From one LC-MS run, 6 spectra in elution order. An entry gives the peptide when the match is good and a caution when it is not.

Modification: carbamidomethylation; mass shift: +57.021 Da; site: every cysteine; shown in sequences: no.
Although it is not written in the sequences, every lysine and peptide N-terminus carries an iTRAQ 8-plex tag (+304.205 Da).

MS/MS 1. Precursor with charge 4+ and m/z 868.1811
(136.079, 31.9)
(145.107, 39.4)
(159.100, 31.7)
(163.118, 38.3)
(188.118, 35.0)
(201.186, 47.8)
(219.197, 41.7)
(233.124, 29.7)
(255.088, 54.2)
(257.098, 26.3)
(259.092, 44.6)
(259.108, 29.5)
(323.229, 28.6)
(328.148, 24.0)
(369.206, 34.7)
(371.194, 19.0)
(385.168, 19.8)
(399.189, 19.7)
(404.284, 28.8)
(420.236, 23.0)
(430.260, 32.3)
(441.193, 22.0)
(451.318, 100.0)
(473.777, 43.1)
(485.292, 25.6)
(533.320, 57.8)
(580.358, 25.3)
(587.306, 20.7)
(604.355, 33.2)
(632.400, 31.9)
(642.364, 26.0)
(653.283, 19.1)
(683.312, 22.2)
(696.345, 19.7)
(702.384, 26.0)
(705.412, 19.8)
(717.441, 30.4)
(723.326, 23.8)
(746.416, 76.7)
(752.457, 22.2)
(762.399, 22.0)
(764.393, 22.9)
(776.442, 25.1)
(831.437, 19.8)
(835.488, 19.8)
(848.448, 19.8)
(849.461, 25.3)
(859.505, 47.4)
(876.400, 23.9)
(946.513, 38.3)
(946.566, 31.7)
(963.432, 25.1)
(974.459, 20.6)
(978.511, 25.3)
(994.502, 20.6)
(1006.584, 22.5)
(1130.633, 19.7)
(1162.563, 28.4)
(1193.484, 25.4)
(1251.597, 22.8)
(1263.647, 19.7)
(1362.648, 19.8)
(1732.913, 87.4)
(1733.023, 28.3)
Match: DLVNILYAENGPDFGAASDGDGDRNMILGR (uncertain, 60%)
Observed mass: 3468.695 Da
Interpreted peaks:
(136.079, 31.9) "unknown"
(145.107, 39.4) "unknown"
(159.100, 31.7) "unknown"
(163.118, 38.3) "unknown"
(188.118, 35.0) "unknown"
(201.186, 47.8) "unknown"
(219.197, 41.7) "unknown"
(233.124, 29.7) "unknown"
(255.088, 54.2) "unknown"
(257.098, 26.3) "unknown"
(259.092, 44.6) "unknown"
(259.108, 29.5) "unknown"
(323.229, 28.6) "unknown"
(328.148, 24.0) "unknown"
(369.206, 34.7) "unknown"
(371.194, 19.0) "unknown"
(385.168, 19.8) "unknown"
(399.189, 19.7) "unknown"
(404.284, 28.8) "unknown"
(420.236, 23.0) "b1"
(430.260, 32.3) "unknown"
(441.193, 22.0) "unknown"
(451.318, 100.0) "unknown"
(473.777, 43.1) "unknown"
(485.292, 25.6) "unknown"
(533.320, 57.8) "b2"
(580.358, 25.3) "unknown"
(587.306, 20.7) "unknown"
(604.355, 33.2) "unknown"
(632.400, 31.9) "b3"
(642.364, 26.0) "unknown"
(653.283, 19.1) "unknown"
(683.312, 22.2) "unknown"
(696.345, 19.7) "unknown"
(702.384, 26.0) "unknown"
(705.412, 19.8) "unknown"
(717.441, 30.4) "unknown"
(723.326, 23.8) "unknown"
(746.416, 76.7) "b4"
(752.457, 22.2) "unknown"
(762.399, 22.0) "unknown"
(764.393, 22.9) "unknown"
(776.442, 25.1) "unknown"
(831.437, 19.8) "unknown"
(835.488, 19.8) "unknown"
(848.448, 19.8) "unknown"
(849.461, 25.3) "unknown"
(859.505, 47.4) "b5"
(876.400, 23.9) "y17(2+)"
(946.513, 38.3) "unknown"
(946.566, 31.7) "unknown"
(963.432, 25.1) "unknown"
(974.459, 20.6) "unknown"
(978.511, 25.3) "unknown"
(994.502, 20.6) "unknown"
(1006.584, 22.5) "unknown"
(1130.633, 19.7) "unknown"
(1162.563, 28.4) "unknown"
(1193.484, 25.4) "unknown"
(1251.597, 22.8) "unknown"
(1263.647, 19.7) "unknown"
(1362.648, 19.8) "y26(2+)"
(1732.913, 87.4) "unknown"
(1733.023, 28.3) "unknown"

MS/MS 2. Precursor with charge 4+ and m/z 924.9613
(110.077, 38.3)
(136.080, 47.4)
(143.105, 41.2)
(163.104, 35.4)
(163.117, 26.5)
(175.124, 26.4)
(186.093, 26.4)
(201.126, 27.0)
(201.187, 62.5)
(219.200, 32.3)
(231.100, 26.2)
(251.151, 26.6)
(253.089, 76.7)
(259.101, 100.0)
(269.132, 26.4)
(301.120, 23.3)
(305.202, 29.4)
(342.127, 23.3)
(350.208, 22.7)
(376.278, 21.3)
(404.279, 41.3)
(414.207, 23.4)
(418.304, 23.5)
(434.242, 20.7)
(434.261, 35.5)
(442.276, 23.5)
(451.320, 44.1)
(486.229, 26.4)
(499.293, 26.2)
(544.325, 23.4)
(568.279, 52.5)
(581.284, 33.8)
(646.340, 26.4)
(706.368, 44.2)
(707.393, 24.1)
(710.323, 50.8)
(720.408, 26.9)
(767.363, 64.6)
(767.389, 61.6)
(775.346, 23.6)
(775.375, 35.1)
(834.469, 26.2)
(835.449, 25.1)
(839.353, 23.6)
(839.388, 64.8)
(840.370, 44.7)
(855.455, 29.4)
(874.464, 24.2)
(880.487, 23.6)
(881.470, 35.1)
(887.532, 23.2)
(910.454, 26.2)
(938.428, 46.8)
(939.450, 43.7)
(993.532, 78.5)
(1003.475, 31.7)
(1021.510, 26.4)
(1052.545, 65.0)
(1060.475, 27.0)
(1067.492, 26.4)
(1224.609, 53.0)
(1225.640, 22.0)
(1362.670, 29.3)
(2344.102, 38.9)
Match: EM(+15.99)EEVEGQTEEVIFDHLHATAFQYTPLGR (probable, 90%)
Mods: oxidation on M2
Precursor mass error: +11.9 ppm
Cleavages seen: 9 of 28
Observed mass: 3695.816 Da
Interpreted peaks:
(110.077, 38.3) "unknown"
(136.080, 47.4) "unknown"
(143.105, 41.2) "unknown"
(163.104, 35.4) "unknown"
(163.117, 26.5) "unknown"
(175.124, 26.4) "unknown"
(186.093, 26.4) "unknown"
(201.126, 27.0) "unknown"
(201.187, 62.5) "unknown"
(219.200, 32.3) "unknown"
(231.100, 26.2) "unknown"
(251.151, 26.6) "unknown"
(253.089, 76.7) "unknown"
(259.101, 100.0) "unknown"
(269.132, 26.4) "unknown"
(301.120, 23.3) "unknown"
(305.202, 29.4) "unknown"
(342.127, 23.3) "unknown"
(350.208, 22.7) "unknown"
(376.278, 21.3) "unknown"
(404.279, 41.3) "unknown"
(414.207, 23.4) "unknown"
(418.304, 23.5) "unknown"
(434.242, 20.7) "unknown"
(434.261, 35.5) "b1"
(442.276, 23.5) "y4"
(451.320, 44.1) "unknown"
(486.229, 26.4) "unknown"
(499.293, 26.2) "unknown"
(544.325, 23.4) "unknown"
(568.279, 52.5) "unknown"
(581.284, 33.8) "b2"
(646.340, 26.4) "unknown"
(706.368, 44.2) "unknown"
(707.393, 24.1) "unknown"
(710.323, 50.8) "b3"
(720.408, 26.9) "unknown"
(767.363, 64.6) "unknown"
(767.389, 61.6) "unknown"
(775.346, 23.6) "unknown"
(775.375, 35.1) "b4-CH4SO"
(834.469, 26.2) "unknown"
(835.449, 25.1) "unknown"
(839.353, 23.6) "unknown"
(839.388, 64.8) "b4"
(840.370, 44.7) "unknown"
(855.455, 29.4) "unknown"
(874.464, 24.2) "unknown"
(880.487, 23.6) "unknown"
(881.470, 35.1) "unknown"
(887.532, 23.2) "unknown"
(910.454, 26.2) "unknown"
(938.428, 46.8) "b5"
(939.450, 43.7) "unknown"
(993.532, 78.5) "unknown"
(1003.475, 31.7) "unknown"
(1021.510, 26.4) "unknown"
(1052.545, 65.0) "y9"
(1060.475, 27.0) "unknown"
(1067.492, 26.4) "b6"
(1224.609, 53.0) "y11"
(1225.640, 22.0) "unknown"
(1362.670, 29.3) "unknown"
(2344.102, 38.9) "unknown"

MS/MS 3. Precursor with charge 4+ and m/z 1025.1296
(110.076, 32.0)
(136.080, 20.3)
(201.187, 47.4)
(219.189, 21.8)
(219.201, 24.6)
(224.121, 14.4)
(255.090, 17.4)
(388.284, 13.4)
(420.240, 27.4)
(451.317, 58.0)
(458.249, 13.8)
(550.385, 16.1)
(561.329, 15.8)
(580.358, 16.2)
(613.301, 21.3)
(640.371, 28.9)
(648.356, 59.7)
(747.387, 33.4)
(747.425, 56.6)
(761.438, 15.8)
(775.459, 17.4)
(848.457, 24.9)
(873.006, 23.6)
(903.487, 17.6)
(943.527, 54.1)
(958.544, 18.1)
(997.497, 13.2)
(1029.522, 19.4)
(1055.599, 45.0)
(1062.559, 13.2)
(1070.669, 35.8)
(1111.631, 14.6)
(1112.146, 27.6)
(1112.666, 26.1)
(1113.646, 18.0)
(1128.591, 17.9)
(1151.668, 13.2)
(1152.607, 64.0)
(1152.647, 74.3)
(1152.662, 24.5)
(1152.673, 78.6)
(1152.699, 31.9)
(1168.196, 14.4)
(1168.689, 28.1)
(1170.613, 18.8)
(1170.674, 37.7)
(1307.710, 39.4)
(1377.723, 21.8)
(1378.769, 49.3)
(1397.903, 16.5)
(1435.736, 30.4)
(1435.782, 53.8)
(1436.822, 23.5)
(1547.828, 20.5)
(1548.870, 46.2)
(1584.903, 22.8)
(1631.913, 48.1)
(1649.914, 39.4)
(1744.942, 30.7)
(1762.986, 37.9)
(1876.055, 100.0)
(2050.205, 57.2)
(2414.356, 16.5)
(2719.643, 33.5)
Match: DLDVPVIGGHAGITILPLLSQVKPPSTFTAK (secure, 99%)
Mods: only the fixed ones
Precursor mass error: +20.1 ppm
Cleavages seen: 18 of 30
Observed mass: 4096.489 Da
Interpreted peaks:
(110.076, 32.0) "unknown"
(136.080, 20.3) "unknown"
(201.187, 47.4) "unknown"
(219.189, 21.8) "unknown"
(219.201, 24.6) "unknown"
(224.121, 14.4) "unknown"
(255.090, 17.4) "unknown"
(388.284, 13.4) "unknown"
(420.240, 27.4) "b1"
(451.317, 58.0) "y1"
(458.249, 13.8) "unknown"
(550.385, 16.1) "unknown"
(561.329, 15.8) "unknown"
(580.358, 16.2) "unknown"
(613.301, 21.3) "unknown"
(640.371, 28.9) "unknown"
(648.356, 59.7) "b3"
(747.387, 33.4) "unknown"
(747.425, 56.6) "b4"
(761.438, 15.8) "unknown"
(775.459, 17.4) "unknown"
(848.457, 24.9) "unknown"
(873.006, 23.6) "b15-H2O(2+)"
(903.487, 17.6) "unknown"
(943.527, 54.1) "b6"
(958.544, 18.1) "y6"
(997.497, 13.2) "unknown"
(1029.522, 19.4) "unknown"
(1055.599, 45.0) "y7"
(1062.559, 13.2) "unknown"
(1070.669, 35.8) "unknown"
(1111.631, 14.6) "unknown"
(1112.146, 27.6) "unknown"
(1112.666, 26.1) "unknown"
(1113.646, 18.0) "b8"
(1128.591, 17.9) "unknown"
(1151.668, 13.2) "unknown"
(1152.607, 64.0) "unknown"
(1152.647, 74.3) "unknown"
(1152.662, 24.5) "y8"
(1152.673, 78.6) "unknown"
(1152.699, 31.9) "unknown"
(1168.196, 14.4) "y16(2+)"
(1168.689, 28.1) "y16(2+) M+1"
(1170.613, 18.8) "unknown"
(1170.674, 37.7) "b9"
(1307.710, 39.4) "b10"
(1377.723, 21.8) "unknown"
(1378.769, 49.3) "b11"
(1397.903, 16.5) "unknown"
(1435.736, 30.4) "unknown"
(1435.782, 53.8) "b12"
(1436.822, 23.5) "unknown"
(1547.828, 20.5) "unknown"
(1548.870, 46.2) "b13"
(1584.903, 22.8) "unknown"
(1631.913, 48.1) "b14-H2O"
(1649.914, 39.4) "b14"
(1744.942, 30.7) "unknown"
(1762.986, 37.9) "b15"
(1876.055, 100.0) "b16"
(2050.205, 57.2) "unknown"
(2414.356, 16.5) "b21"
(2719.643, 33.5) "y20"

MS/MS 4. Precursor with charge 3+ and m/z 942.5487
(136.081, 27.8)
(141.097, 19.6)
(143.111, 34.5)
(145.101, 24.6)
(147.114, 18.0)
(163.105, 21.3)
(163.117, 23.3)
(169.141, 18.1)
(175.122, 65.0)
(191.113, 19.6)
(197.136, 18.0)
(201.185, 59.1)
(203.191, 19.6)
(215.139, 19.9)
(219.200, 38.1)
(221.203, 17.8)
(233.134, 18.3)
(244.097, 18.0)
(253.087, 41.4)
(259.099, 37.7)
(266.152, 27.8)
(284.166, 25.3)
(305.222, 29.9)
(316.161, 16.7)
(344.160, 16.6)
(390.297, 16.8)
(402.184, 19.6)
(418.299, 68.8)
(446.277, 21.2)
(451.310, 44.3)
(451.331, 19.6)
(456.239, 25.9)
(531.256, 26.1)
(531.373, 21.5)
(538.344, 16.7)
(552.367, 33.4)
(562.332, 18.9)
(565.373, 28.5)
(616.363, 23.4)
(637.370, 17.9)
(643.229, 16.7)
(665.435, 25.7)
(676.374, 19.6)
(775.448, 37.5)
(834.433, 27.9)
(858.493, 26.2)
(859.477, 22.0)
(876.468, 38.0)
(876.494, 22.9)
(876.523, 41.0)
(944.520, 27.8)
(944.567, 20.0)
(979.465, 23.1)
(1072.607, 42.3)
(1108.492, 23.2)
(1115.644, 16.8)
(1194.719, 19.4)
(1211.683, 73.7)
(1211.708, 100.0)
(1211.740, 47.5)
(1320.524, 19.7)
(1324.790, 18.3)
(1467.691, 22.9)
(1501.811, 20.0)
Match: LGSNVTPVSVNELPGLNTLGISLAR (probable, 90%)
Mods: only the fixed ones
Precursor mass error: +9.8 ppm
Cleavages seen: 7 of 24
Observed mass: 2824.624 Da
Interpreted peaks:
(136.081, 27.8) "unknown"
(141.097, 19.6) "unknown"
(143.111, 34.5) "unknown"
(145.101, 24.6) "unknown"
(147.114, 18.0) "unknown"
(163.105, 21.3) "unknown"
(163.117, 23.3) "unknown"
(169.141, 18.1) "unknown"
(175.122, 65.0) "unknown"
(191.113, 19.6) "unknown"
(197.136, 18.0) "unknown"
(201.185, 59.1) "unknown"
(203.191, 19.6) "unknown"
(215.139, 19.9) "unknown"
(219.200, 38.1) "unknown"
(221.203, 17.8) "unknown"
(233.134, 18.3) "unknown"
(244.097, 18.0) "unknown"
(253.087, 41.4) "unknown"
(259.099, 37.7) "unknown"
(266.152, 27.8) "unknown"
(284.166, 25.3) "unknown"
(305.222, 29.9) "unknown"
(316.161, 16.7) "unknown"
(344.160, 16.6) "unknown"
(390.297, 16.8) "a1"
(402.184, 19.6) "unknown"
(418.299, 68.8) "b1"
(446.277, 21.2) "y4"
(451.310, 44.3) "unknown"
(451.331, 19.6) "unknown"
(456.239, 25.9) "unknown"
(531.256, 26.1) "unknown"
(531.373, 21.5) "unknown"
(538.344, 16.7) "unknown"
(552.367, 33.4) "unknown"
(562.332, 18.9) "unknown"
(565.373, 28.5) "unknown"
(616.363, 23.4) "unknown"
(637.370, 17.9) "unknown"
(643.229, 16.7) "unknown"
(665.435, 25.7) "unknown"
(676.374, 19.6) "unknown"
(775.448, 37.5) "b5"
(834.433, 27.9) "unknown"
(858.493, 26.2) "b6-H2O"
(859.477, 22.0) "b6-NH3"
(876.468, 38.0) "unknown"
(876.494, 22.9) "unknown"
(876.523, 41.0) "b6"
(944.520, 27.8) "unknown"
(944.567, 20.0) "y9"
(979.465, 23.1) "unknown"
(1072.607, 42.3) "unknown"
(1108.492, 23.2) "unknown"
(1115.644, 16.8) "unknown"
(1194.719, 19.4) "unknown"
(1211.683, 73.7) "unknown"
(1211.708, 100.0) "y12"
(1211.740, 47.5) "unknown"
(1320.524, 19.7) "unknown"
(1324.790, 18.3) "y13"
(1467.691, 22.9) "unknown"
(1501.811, 20.0) "b12"

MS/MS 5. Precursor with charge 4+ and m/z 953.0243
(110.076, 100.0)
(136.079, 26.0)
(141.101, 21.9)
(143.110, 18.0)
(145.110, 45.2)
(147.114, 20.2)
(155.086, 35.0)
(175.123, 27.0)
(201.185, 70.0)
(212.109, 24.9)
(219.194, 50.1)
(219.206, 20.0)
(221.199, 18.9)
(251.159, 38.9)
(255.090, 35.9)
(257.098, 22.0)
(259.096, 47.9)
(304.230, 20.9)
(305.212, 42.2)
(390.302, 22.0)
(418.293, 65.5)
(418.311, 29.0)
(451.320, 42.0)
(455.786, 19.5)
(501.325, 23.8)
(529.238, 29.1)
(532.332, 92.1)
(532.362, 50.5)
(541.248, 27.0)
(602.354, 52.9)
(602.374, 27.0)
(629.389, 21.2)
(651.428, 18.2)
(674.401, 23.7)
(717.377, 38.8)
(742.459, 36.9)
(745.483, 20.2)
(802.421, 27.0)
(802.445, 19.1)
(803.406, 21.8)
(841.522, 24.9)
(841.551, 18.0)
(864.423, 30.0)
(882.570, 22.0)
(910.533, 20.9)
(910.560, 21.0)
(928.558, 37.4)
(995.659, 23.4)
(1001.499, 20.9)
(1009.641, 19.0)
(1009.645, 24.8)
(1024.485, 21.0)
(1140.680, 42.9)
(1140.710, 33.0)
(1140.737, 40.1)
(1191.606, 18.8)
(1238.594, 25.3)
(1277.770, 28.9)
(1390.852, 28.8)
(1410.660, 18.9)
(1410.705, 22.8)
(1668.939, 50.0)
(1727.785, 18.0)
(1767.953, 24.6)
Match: INPLVSVLHLYDVVNTPGVTADVSHM(+15.99)DTGAVVR (probable, 90%)
Mods: oxidation on M26
Precursor mass error: +14.3 ppm
Cleavages seen: 15 of 32
Observed mass: 3808.068 Da
Interpreted peaks:
(110.076, 100.0) "unknown"
(136.079, 26.0) "unknown"
(141.101, 21.9) "unknown"
(143.110, 18.0) "unknown"
(145.110, 45.2) "unknown"
(147.114, 20.2) "unknown"
(155.086, 35.0) "unknown"
(175.123, 27.0) "unknown"
(201.185, 70.0) "unknown"
(212.109, 24.9) "unknown"
(219.194, 50.1) "unknown"
(219.206, 20.0) "unknown"
(221.199, 18.9) "unknown"
(251.159, 38.9) "y5(2+)"
(255.090, 35.9) "unknown"
(257.098, 22.0) "unknown"
(259.096, 47.9) "unknown"
(304.230, 20.9) "unknown"
(305.212, 42.2) "intact tag"
(390.302, 22.0) "a1"
(418.293, 65.5) "b1"
(418.311, 29.0) "unknown"
(451.320, 42.0) "unknown"
(455.786, 19.5) "unknown"
(501.325, 23.8) "unknown"
(529.238, 29.1) "HLYD internal"
(532.332, 92.1) "b2"
(532.362, 50.5) "unknown"
(541.248, 27.0) "unknown"
(602.354, 52.9) "y6"
(602.374, 27.0) "unknown"
(629.389, 21.2) "b3"
(651.428, 18.2) "unknown"
(674.401, 23.7) "unknown"
(717.377, 38.8) "y7"
(742.459, 36.9) "b4"
(745.483, 20.2) "unknown"
(802.421, 27.0) "unknown"
(802.445, 19.1) "unknown"
(803.406, 21.8) "unknown"
(841.522, 24.9) "unknown"
(841.551, 18.0) "b5"
(864.423, 30.0) "y8"
(882.570, 22.0) "unknown"
(910.533, 20.9) "unknown"
(910.560, 21.0) "b6-H2O"
(928.558, 37.4) "b6"
(995.659, 23.4) "unknown"
(1001.499, 20.9) "y9"
(1009.641, 19.0) "b7-H2O"
(1009.645, 24.8) "unknown"
(1024.485, 21.0) "unknown"
(1140.680, 42.9) "unknown"
(1140.710, 33.0) "unknown"
(1140.737, 40.1) "b8"
(1191.606, 18.8) "unknown"
(1238.594, 25.3) "y12-CH4SO"
(1277.770, 28.9) "b9"
(1390.852, 28.8) "b10"
(1410.660, 18.9) "unknown"
(1410.705, 22.8) "unknown"
(1668.939, 50.0) "b12"
(1727.785, 18.0) "unknown"
(1767.953, 24.6) "unknown"

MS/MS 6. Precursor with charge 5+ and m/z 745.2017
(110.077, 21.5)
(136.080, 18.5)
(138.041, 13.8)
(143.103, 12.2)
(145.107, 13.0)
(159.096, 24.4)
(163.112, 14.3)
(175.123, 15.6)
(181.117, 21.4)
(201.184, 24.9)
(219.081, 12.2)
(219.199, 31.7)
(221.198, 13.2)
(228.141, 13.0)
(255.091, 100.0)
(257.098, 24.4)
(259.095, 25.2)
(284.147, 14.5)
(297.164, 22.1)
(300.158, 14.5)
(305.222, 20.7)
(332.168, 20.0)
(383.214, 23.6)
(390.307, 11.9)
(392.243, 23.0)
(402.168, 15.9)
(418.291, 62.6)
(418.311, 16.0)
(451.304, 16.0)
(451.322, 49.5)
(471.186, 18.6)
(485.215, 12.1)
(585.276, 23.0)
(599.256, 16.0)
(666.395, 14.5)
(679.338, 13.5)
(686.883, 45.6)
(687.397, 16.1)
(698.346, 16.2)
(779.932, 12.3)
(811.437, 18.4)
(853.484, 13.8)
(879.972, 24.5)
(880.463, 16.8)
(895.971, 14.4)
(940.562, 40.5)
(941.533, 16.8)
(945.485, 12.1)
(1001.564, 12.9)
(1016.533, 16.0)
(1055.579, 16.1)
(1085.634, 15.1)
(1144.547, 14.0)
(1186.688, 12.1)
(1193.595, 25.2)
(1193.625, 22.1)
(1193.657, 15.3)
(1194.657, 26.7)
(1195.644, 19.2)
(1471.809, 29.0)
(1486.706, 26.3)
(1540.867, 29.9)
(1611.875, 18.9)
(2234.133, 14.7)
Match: KGGAYTGEVSAEMLVNLSIPWVIIGHSER (probable, 90%)
Mods: only the fixed ones
Precursor mass error: -10.8 ppm
Cleavages seen: 11 of 28
Observed mass: 3720.972 Da
Interpreted peaks:
(110.077, 21.5) "unknown"
(136.080, 18.5) "unknown"
(138.041, 13.8) "unknown"
(143.103, 12.2) "unknown"
(145.107, 13.0) "unknown"
(159.096, 24.4) "unknown"
(163.112, 14.3) "unknown"
(175.123, 15.6) "unknown"
(181.117, 21.4) "unknown"
(201.184, 24.9) "unknown"
(219.081, 12.2) "unknown"
(219.199, 31.7) "unknown"
(221.198, 13.2) "unknown"
(228.141, 13.0) "unknown"
(255.091, 100.0) "unknown"
(257.098, 24.4) "unknown"
(259.095, 25.2) "unknown"
(284.147, 14.5) "unknown"
(297.164, 22.1) "unknown"
(300.158, 14.5) "unknown"
(305.222, 20.7) "unknown"
(332.168, 20.0) "unknown"
(383.214, 23.6) "unknown"
(390.307, 11.9) "unknown"
(392.243, 23.0) "unknown"
(402.168, 15.9) "unknown"
(418.291, 62.6) "unknown"
(418.311, 16.0) "unknown"
(451.304, 16.0) "unknown"
(451.322, 49.5) "unknown"
(471.186, 18.6) "unknown"
(485.215, 12.1) "unknown"
(585.276, 23.0) "y5"
(599.256, 16.0) "unknown"
(666.395, 14.5) "unknown"
(679.338, 13.5) "unknown"
(686.883, 45.6) "b8(2+)"
(687.397, 16.1) "unknown"
(698.346, 16.2) "y6"
(779.932, 12.3) "b10(2+)"
(811.437, 18.4) "y7"
(853.484, 13.8) "unknown"
(879.972, 24.5) "b12(2+)"
(880.463, 16.8) "unknown"
(895.971, 14.4) "unknown"
(940.562, 40.5) "unknown"
(941.533, 16.8) "unknown"
(945.485, 12.1) "b13(2+)"
(1001.564, 12.9) "unknown"
(1016.533, 16.0) "unknown"
(1055.579, 16.1) "unknown"
(1085.634, 15.1) "b5"
(1144.547, 14.0) "unknown"
(1186.688, 12.1) "b6"
(1193.595, 25.2) "unknown"
(1193.625, 22.1) "unknown"
(1193.657, 15.3) "y10"
(1194.657, 26.7) "unknown"
(1195.644, 19.2) "unknown"
(1471.809, 29.0) "b9"
(1486.706, 26.3) "unknown"
(1540.867, 29.9) "b10-H2O"
(1611.875, 18.9) "b11-H2O"
(2234.133, 14.7) "y20-NH3"

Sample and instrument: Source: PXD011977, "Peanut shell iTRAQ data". Source species: Arachis hypogaea. Conditions of this sample: run type: fraction series; material: shell; extract: high-pH reversed-phase peptide fraction; itraq channels: mixed treatment conditions. The proteins underwent trypsin digestion. Instrument of acquisition: TripleTOF 5600.